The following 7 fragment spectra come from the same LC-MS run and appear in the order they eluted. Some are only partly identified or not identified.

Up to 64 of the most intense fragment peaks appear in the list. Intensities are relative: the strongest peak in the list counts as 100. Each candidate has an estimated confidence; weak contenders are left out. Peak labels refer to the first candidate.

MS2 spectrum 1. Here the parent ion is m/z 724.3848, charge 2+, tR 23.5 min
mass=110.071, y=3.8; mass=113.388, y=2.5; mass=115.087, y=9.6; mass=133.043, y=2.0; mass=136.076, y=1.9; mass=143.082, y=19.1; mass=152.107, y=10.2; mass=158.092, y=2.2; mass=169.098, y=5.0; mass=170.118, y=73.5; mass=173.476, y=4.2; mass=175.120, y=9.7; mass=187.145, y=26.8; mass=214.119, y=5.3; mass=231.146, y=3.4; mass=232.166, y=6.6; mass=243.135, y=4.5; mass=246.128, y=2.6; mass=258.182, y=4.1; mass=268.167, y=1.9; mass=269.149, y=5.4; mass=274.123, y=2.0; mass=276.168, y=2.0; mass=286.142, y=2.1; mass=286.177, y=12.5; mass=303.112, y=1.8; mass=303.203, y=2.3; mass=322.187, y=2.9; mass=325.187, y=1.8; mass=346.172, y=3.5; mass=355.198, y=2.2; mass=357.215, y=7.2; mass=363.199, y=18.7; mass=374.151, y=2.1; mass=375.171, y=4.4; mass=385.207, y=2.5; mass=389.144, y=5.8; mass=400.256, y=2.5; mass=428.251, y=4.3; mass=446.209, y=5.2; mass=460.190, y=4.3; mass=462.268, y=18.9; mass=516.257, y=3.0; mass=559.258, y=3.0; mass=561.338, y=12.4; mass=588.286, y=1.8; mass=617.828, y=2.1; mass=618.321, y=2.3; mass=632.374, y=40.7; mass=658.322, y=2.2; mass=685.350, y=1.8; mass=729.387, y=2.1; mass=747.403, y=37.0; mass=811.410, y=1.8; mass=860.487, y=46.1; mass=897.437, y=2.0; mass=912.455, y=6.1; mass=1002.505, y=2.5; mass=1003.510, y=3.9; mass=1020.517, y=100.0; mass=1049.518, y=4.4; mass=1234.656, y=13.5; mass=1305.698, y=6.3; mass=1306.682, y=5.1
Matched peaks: y1 175.120; y2 276.168; y3 363.199; y4 462.268; y5 561.338; y6 632.374; y7 747.403; y8 860.487; y9 1020.517; y10 1234.656; y10++ 617.828; y11 1305.698; b2 143.082; b3 214.119; b4 428.251; b5 588.286; y1-NH3 158.092; y3-NH3 346.172; y7-H2O 729.387; y9-H2O 1002.505; a2 115.087; a4 400.256; internal C(cam)L-CO 246.128; internal AK(hib)-CO 258.182; internal C(cam)L 274.123; internal DAV 286.142; internal AK(hib) 286.177; internal AAK(hib) 357.215; internal K(hib)C(cam) 375.171; internal DAVV 385.207; internal AK(hib)C(cam) 446.209; internal C(cam)LDA 460.190; imm(C(cam)) 133.043
Candidate: AAAK(hib)C(cam)LDAVVSTR - 90%
PTMs: hydroxyisobutyrylation on K4 and carbamidomethylation on C5; Source protein: Cullin-associated NEDD8-dissociated protein 1 (Cand1, Q6ZQ38)

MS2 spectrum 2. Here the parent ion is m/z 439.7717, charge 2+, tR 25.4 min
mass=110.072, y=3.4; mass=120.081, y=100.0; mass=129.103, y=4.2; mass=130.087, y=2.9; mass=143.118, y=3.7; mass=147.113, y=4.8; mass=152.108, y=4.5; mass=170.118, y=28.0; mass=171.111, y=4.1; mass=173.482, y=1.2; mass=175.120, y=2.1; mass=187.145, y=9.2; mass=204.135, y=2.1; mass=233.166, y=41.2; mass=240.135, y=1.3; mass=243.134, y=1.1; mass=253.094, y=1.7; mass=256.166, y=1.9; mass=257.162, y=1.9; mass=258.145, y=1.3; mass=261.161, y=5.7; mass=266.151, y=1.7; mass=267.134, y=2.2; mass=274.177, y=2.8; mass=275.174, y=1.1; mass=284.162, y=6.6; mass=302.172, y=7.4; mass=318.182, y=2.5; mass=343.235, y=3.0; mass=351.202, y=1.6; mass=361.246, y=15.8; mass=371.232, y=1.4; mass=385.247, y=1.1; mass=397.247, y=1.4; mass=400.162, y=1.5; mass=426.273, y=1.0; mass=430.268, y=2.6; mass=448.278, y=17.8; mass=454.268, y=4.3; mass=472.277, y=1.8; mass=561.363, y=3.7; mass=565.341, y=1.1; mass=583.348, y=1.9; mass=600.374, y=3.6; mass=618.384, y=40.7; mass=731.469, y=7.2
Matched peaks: y1 147.113; y2 361.246; y3 448.278; y4 561.363; y5 618.384; y6 731.469; b2 261.161; b3 318.182; y1-H2O 129.103; y1-NH3 130.087; y2-H2O 343.235; y3-H2O 430.268; y5-H2O 600.374; a2 233.166; internal GLS-H2O 240.135; internal GLS 258.145; internal SK(hib)-CO 274.177; internal SK(hib)-H2O 284.162; internal SK(hib) 302.172; internal LGLS 371.232; internal GLSK(hib) 472.277; imm(F) 120.081
Candidate: FLGLSK(hib)K - 90%
PTMs: hydroxyisobutyrylation on K6; Source protein: Ganglioside-induced differentiation-associated protein 1-like 1 (Gdap1l1, Q8VE33)

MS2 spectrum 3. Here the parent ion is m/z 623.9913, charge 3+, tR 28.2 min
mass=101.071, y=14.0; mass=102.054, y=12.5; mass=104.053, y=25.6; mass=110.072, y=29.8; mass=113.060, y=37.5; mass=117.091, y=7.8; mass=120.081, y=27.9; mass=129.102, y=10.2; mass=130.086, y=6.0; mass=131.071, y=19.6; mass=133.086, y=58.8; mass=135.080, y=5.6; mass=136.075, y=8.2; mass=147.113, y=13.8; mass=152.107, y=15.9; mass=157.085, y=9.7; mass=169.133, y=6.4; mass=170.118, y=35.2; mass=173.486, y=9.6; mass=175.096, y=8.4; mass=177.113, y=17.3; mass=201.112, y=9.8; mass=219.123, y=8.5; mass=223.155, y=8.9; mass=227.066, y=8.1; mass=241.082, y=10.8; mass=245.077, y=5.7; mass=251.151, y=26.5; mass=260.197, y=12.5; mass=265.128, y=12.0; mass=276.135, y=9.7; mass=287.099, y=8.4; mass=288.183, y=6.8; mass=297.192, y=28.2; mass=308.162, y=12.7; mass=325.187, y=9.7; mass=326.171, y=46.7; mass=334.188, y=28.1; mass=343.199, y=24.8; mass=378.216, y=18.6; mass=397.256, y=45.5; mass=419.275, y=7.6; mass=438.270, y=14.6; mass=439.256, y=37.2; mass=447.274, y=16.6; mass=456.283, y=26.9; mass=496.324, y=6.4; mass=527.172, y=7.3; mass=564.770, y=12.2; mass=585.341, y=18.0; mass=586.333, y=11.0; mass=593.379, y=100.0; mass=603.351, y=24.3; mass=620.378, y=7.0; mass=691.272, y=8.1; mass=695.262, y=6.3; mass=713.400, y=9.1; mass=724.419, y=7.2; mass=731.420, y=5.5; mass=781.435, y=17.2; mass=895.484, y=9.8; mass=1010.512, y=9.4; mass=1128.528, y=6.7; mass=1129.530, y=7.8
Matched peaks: y1 147.113; y2 260.197; y3 397.256; y4 496.324; y5 593.379; y5++ 297.192; y6 724.419; y7 781.435; y8 895.484; y9 1010.512; b2 343.199; b3 456.283; b4 603.351; y1-H2O 129.102; y1-NH3 130.086; b2-H2O 325.187; b2-NH3 326.171; b3-H2O 438.270; b3-NH3 439.256; b4-H2O 585.341; b5-H2O 713.400; b9-H2O 1128.528; b9-H2O++ 564.770; a1 101.071; internal HL-CO 223.155; internal ED-H2O 227.066; internal ED 245.077; internal HL 251.151; internal FQ 276.135; internal DNG 287.099; internal PVH 334.188; internal PVHL 447.274; imm(E) 102.054; imm(M) 104.053; imm(H) 110.072; imm(F) 120.081; b9-H2O 13C 1129.530
Candidate: QK(hib)LFQEDNGMPVHLK - 90%
PTMs: hydroxyisobutyrylation on K2; Source protein: Cytochrome c oxidase subunit 7A2, mitochondrial (Cox7a2, P48771)

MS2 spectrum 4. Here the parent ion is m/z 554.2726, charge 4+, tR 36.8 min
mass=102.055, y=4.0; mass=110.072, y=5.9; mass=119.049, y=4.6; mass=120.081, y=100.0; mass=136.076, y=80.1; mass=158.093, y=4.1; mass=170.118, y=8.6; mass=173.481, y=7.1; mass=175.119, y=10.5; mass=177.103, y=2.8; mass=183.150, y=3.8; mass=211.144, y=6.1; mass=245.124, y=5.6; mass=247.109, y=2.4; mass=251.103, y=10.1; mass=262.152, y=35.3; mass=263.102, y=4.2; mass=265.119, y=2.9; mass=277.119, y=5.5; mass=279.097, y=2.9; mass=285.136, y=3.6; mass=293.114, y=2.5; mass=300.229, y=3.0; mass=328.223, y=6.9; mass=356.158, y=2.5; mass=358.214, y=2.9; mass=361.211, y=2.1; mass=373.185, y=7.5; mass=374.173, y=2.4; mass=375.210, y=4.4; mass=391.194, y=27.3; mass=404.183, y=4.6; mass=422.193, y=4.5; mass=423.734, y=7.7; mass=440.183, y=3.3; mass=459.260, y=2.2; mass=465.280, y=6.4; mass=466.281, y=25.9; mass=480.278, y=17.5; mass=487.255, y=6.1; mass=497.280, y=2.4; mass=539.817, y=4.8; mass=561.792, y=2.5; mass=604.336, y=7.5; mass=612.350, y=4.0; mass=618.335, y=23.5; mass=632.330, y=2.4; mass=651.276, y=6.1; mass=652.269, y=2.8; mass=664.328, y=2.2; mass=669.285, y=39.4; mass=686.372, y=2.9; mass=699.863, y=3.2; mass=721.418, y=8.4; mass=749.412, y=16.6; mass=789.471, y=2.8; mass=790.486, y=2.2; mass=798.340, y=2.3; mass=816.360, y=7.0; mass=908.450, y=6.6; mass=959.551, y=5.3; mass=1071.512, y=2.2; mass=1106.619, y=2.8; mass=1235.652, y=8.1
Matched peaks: y1 175.119; y2 262.152; y3 391.194; y5 669.285; y6 816.360; b2 328.223; b3 465.280; b4 612.350; b5 749.412; b5++ 375.210; b6++ 423.734; b7 959.551; b7++ 480.278; b8 1106.619; b9 1235.652; b9++ 618.335; b10++ 699.863; y1-NH3 158.093; y2-NH3 245.124; y3-H2O 373.185; y3-NH3 374.173; y5-H2O 651.276; y6-H2O 798.340; a2 300.229; a5 721.418; internal PL-CO 183.150; internal PL 211.144; internal DY-CO 251.103; internal FD 263.102; internal EY-CO 265.119; internal FE 277.119; internal DY 279.097; internal HF 285.136; internal EY 293.114; internal PLF 358.214; internal HFH 422.193; internal FEY 440.183; internal PLFE 487.255; imm(E) 102.055; imm(H) 110.072; imm(F) 120.081; imm(Y) 136.076
Candidate: LK(hib)HFHPLFEYFDYESR - 90%
PTMs: hydroxyisobutyrylation on K2; Source protein: Vacuolar protein sorting-associated protein 35 (Vps35, Q9EQH3)

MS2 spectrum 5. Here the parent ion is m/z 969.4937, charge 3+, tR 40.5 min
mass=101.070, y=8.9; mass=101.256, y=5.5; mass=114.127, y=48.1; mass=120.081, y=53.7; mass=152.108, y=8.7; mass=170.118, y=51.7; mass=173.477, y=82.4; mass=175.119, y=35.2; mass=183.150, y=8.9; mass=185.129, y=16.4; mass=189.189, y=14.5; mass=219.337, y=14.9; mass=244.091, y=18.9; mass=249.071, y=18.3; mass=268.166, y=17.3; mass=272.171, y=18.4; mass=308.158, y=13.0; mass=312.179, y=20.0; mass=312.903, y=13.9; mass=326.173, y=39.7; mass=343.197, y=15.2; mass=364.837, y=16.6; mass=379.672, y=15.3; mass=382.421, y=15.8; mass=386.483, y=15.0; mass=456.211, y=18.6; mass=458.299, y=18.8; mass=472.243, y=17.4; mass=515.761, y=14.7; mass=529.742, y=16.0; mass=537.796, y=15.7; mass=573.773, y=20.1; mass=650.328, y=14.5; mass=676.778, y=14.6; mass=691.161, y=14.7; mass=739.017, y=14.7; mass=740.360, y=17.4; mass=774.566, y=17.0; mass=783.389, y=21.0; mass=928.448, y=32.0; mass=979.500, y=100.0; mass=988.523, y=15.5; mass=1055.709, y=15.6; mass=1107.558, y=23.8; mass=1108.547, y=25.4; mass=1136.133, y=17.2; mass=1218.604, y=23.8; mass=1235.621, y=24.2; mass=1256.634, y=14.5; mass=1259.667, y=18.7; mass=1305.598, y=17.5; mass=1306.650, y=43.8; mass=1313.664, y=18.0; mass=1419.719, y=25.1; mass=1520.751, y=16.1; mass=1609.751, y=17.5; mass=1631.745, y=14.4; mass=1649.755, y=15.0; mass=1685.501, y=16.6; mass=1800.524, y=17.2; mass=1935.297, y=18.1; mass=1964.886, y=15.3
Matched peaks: y1 175.119; y2 312.179; y6 783.389; y8 979.500; y9 1107.558; y10 1235.621; y11 1306.650; y12 1419.719; b2 343.197; b3 472.243; b7 928.448; b9++ 573.773; y10-NH3 1218.604; b2-NH3 326.173; b7-NH3++ 456.211; b8-NH3++ 529.742; a1 101.070; imm(F) 120.081
Candidate: QK(hib)EVNENFAIDLIAQQPVNEVEHR - 85% or something else - 15%
PTMs: hydroxyisobutyrylation on K2; Source protein: NADH dehydrogenase [ubiquinone] iron-sulfur protein 6, mitochondrial (Ndufs6, P52503)

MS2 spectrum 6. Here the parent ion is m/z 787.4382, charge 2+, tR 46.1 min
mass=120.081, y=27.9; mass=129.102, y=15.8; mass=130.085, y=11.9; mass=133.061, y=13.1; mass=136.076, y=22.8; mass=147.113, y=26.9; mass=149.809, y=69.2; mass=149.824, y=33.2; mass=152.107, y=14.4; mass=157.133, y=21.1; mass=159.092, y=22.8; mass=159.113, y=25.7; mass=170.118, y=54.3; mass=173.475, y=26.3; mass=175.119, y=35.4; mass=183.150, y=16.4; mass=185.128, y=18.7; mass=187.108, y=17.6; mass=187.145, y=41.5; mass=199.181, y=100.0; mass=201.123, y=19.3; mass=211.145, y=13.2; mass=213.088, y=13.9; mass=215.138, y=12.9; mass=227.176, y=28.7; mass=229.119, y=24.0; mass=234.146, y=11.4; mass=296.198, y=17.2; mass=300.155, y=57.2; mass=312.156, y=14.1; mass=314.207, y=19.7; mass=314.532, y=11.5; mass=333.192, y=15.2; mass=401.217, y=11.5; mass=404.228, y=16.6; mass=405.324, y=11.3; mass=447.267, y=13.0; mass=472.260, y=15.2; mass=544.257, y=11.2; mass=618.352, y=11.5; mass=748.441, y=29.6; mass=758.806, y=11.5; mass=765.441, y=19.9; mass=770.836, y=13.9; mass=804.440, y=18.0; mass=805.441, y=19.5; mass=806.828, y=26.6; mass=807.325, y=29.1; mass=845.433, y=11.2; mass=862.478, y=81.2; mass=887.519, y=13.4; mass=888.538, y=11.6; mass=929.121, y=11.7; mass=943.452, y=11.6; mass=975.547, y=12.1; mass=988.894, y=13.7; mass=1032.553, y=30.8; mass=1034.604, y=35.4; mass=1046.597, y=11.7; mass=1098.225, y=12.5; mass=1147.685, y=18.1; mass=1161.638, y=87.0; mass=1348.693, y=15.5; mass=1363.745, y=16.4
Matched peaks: y1 147.113; y2 333.192; y3 404.228; y4 618.352; y5 804.440; y7 1032.553; b2 227.176; b3 314.207; y1-H2O 129.102; y1-NH3 130.085; b3-H2O 296.198; a2 199.181; imm(W) 159.092
Candidate: LISVEDLWK(hib)AWK - 90%
PTMs: hydroxyisobutyrylation on K9; Source protein: Stromal interaction molecule 1 (Stim1, P70302)

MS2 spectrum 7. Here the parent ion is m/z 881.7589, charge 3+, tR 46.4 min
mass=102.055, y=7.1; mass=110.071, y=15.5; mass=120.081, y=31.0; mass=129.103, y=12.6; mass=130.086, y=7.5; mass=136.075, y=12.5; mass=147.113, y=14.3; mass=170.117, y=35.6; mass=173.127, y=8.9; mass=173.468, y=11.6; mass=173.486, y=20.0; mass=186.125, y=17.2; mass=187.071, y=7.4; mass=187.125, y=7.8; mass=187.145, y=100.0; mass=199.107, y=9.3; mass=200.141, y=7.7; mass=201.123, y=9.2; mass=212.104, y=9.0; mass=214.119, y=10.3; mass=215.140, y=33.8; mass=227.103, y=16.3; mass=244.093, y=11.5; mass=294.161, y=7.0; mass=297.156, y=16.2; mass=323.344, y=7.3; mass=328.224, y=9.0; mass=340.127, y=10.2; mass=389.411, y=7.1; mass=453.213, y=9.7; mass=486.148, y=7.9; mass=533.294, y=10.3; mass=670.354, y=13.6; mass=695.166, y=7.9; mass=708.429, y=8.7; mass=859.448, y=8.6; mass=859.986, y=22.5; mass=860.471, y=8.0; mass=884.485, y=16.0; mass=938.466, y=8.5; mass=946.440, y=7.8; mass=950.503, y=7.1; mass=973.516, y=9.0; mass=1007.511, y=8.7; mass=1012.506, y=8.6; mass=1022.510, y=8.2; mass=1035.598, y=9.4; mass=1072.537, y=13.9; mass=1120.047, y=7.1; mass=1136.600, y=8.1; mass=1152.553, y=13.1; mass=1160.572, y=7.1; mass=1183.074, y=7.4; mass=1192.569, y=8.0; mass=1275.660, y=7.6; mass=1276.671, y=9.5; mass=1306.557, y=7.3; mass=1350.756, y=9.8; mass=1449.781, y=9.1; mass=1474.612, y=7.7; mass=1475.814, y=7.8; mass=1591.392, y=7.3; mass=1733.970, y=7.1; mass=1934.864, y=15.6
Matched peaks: y1 147.113; y5 533.294; y6 670.354; y7 884.485; y10 1275.660; b2 215.140; y1-H2O 129.103; y1-NH3 130.086; y2-H2O 200.141; y2-NH3 201.123; a2 187.145; internal HSD 340.127; internal HSDL 453.213; imm(E) 102.055; imm(H) 110.071; imm(F) 120.081; imm(Y) 136.075; y10 13C 1276.671
Candidate: TLNPEFNEEFFYDIK(hib)HSDLAK - 40% or something else - 60%

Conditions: The sample derives from Mus musculus. Brain tissue lysed in 8 M urea, reduced, alkylated, trypsin digested; lactylpeptides enriched with pan anti-lactyllysine antibody beads; nanoLC (EASY-nLC 1000, 15 cm C18) on Q Exactive Plus, DDA top 12. The protease here was trypsin. Run on Q Exactive Plus, fragmented with HCD.